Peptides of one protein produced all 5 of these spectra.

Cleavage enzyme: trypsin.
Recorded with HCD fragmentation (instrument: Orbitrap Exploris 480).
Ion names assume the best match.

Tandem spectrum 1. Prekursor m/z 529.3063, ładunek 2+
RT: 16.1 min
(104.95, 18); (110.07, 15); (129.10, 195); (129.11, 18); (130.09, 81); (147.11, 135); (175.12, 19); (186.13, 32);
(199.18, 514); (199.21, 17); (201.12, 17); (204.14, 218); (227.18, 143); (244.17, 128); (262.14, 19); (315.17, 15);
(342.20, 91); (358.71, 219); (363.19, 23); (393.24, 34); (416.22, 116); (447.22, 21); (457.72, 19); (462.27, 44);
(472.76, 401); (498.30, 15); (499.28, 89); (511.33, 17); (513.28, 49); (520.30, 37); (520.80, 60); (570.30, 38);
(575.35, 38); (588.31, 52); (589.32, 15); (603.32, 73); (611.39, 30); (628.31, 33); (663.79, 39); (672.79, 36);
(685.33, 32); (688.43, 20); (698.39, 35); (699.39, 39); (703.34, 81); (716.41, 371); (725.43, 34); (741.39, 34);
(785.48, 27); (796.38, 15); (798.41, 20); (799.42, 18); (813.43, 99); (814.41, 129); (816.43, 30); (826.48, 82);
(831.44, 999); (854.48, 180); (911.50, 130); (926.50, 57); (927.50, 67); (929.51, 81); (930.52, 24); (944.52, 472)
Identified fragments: 129.10 is y1-18; 129.11 is Imm-R; 130.09 is y1-17; 147.11 is y1; 186.13 is y2-18; 199.18 is a2; 204.14 is y2; 227.18 is b2; 315.17 is y3-18; 342.20 is b3; 358.71 is y6^2+; 416.22 is y7^2+; 447.22 is y4; 472.76 is y8^2+; 513.28 is int LRNE; 520.30 is prec-18^2+; 520.80 is prec-17^2+; 603.32 is y5; 611.39 is b5; 698.39 is y6-18; 716.41 is y6; 725.43 is b6; 813.43 is y7-18; 814.41 is y7-17; 826.48 is a7; 831.44 is y7; 854.48 is b7; 911.50 is b8; 926.50 is y8-18; 927.50 is y8-18 M+1; 944.52 is y8
Ranked matches:
1. ILDLRNEGK | 99%

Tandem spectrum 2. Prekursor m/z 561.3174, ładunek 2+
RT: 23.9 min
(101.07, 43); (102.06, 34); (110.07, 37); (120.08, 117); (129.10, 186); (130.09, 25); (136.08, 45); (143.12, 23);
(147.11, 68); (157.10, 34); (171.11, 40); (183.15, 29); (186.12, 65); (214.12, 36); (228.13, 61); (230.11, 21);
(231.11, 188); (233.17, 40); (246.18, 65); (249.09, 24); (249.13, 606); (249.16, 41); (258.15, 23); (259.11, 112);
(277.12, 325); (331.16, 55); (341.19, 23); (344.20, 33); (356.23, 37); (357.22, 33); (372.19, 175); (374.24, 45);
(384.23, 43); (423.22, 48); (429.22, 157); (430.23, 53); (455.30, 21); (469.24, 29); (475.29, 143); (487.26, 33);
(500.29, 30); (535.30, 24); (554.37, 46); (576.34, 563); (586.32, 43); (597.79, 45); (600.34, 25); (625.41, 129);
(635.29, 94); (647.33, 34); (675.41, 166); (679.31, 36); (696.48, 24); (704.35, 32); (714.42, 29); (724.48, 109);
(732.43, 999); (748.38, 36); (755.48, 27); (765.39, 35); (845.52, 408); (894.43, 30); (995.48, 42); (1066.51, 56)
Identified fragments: 101.07 is Imm-Q; 102.06 is a1; 120.08 is Imm-F; 129.10 is y1-18; 130.09 is y1-17; 143.12 is int LG-28; 147.11 is y1; 157.10 is int GV; 171.11 is int LG; 228.13 is int QV; 230.11 is int TQ; 246.18 is y2; 249.13 is a2; 258.15 is int GVT; 259.11 is b2-18; 277.12 is b2; 331.16 is int TTQ; 356.23 is y3-18; 357.22 is y3-17; 372.19 is b3-18; 374.24 is y3; 429.22 is b4-18; 430.23 is int VTTQ; 475.29 is y4; 576.34 is y5; 675.41 is y6; 714.42 is y7-18; 732.43 is y7; 845.52 is y8
Ranked matches:
1. EFLGVTTQVK | 99%

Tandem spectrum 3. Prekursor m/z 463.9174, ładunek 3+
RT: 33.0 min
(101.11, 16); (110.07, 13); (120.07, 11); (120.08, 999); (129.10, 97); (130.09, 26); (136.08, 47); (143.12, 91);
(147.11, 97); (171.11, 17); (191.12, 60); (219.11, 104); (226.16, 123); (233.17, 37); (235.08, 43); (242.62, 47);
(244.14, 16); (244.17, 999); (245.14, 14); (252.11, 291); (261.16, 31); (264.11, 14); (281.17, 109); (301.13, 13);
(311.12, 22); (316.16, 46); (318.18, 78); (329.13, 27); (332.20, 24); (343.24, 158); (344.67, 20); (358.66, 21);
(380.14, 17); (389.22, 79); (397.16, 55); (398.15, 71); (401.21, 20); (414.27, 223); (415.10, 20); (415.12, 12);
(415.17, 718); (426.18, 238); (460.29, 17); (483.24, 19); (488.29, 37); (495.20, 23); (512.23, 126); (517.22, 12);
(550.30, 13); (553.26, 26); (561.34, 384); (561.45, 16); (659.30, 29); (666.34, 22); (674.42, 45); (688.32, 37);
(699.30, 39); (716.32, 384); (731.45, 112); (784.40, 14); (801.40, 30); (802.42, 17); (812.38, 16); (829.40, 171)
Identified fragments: 101.11 is Imm-K; 110.07 is Imm-H; 120.08 is Imm-F; 129.10 is y1-18; 130.09 is y1-17; 136.08 is Imm-Y; 143.12 is int GL-28; 147.11 is y1; 171.11 is int GL; 191.12 is int FA-28; 219.11 is int FA; 226.16 is y2-18; 233.17 is int LF-28; 235.08 is b2-17; 244.17 is y2; 252.11 is b2; 261.16 is int LF; 281.17 is y5^2+; 301.13 is int HY; 318.18 is int FGL; 343.24 is y3; 358.66 is b6^2+; 389.22 is int GLFA; 397.16 is b3-18; 398.15 is b3-17; 414.27 is y4; 415.17 is b3; 488.29 is y9^2+; 495.20 is b4-17; 512.23 is b4; 561.34 is y5; 659.30 is b5; 688.32 is a6; 699.30 is b6-17; 716.32 is b6; 731.45 is y7; 801.40 is a7; 812.38 is b7-17; 829.40 is b7
Ranked matches:
1. NHYPFGLFAVPK | 99%

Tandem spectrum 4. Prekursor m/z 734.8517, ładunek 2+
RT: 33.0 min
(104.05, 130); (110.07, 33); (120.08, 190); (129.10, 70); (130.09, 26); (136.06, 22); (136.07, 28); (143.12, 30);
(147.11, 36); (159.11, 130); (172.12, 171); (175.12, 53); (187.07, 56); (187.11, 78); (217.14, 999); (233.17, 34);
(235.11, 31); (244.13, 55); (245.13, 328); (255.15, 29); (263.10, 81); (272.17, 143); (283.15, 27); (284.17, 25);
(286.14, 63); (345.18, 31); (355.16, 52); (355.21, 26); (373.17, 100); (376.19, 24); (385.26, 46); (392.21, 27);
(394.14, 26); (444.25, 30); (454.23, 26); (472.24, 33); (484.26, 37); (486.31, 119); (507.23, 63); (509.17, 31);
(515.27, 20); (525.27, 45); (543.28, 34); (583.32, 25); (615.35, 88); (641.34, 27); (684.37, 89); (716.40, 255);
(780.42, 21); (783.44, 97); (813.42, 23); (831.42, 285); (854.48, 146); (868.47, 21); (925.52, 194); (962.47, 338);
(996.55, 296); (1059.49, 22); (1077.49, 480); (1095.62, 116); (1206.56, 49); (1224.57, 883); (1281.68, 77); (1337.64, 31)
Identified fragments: 104.05 is Imm-M; 120.08 is Imm-F; 175.12 is y1; 217.14 is a2; 235.11 is int FD-28; 245.13 is b2; 255.15 is y2-17; 263.10 is int FD; 272.17 is y2; 376.19 is int IFD; 385.26 is y3; 392.21 is b3; 394.14 is int FDM; 486.31 is y4; 507.23 is b4; 509.17 is int FDMD; 615.35 is y5; 716.40 is y6; 813.42 is y7-18; 831.42 is y7; 962.47 is y8; 1059.49 is y9-18; 1077.49 is y9; 1206.56 is y10-18; 1224.57 is y10; 1337.64 is y11
Ranked matches:
1. MIFDMDTETLPR | 99%

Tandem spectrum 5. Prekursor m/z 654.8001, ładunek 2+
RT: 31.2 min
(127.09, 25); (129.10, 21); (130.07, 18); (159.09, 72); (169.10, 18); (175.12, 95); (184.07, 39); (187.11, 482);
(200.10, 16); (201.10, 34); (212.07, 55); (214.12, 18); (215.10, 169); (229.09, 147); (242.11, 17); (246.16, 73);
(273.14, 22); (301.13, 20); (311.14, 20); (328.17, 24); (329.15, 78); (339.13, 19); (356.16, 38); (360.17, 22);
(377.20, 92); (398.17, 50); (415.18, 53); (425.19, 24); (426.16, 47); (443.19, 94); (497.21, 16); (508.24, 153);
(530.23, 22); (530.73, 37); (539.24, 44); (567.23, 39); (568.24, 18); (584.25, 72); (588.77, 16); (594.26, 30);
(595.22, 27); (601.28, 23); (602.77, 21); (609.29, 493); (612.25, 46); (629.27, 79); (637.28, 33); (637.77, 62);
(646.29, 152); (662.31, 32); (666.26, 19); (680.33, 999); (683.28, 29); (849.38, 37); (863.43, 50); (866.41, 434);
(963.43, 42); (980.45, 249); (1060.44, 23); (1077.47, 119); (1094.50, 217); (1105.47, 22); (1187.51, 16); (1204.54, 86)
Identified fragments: 159.09 is Imm-W; 175.12 is y1; 187.11 is a2; 201.10 is int NN-28; 214.12 is int VN; 215.10 is b2; 229.09 is int NN; 246.16 is y2; 273.14 is int NW-28; 301.13 is int NW; 311.14 is b3-18; 328.17 is int VNN; 329.15 is b3; 360.17 is y3-17; 377.20 is y3; 415.18 is int NNW; 425.19 is y7-17^2+; 426.16 is b4-17; 443.19 is b4; 508.24 is y4; 539.24 is y9-17^2+; 588.77 is y10-17^2+; 601.28 is a5; 609.29 is y5; 612.25 is b5-17; 629.27 is b5; 646.29 is prec-17^2+; 662.31 is y6-18; 680.33 is y6; 683.28 is b6-17; 849.38 is y7-17; 866.41 is y7; 963.43 is y8-17; 980.45 is y8; 1077.47 is y9-17; 1094.50 is y9
Ranked matches:
1. DVNNWATMMAR | 99%

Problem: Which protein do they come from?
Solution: Phenylacetate-coenzyme A ligase (C3Y92_11740, A0A4P6HLJ0, Solidesulfovibrio carbinolicus).

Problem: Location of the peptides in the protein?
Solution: MIFDMDTETLPR (1-12), NHYPFGLFAVPK (70-81), DVNNWATMMAR (106-116), EFLGVTTQVK (401-410), ILDLRNEGK (427-435).

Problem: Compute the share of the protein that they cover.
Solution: 54 of the 435 residues, or 12%.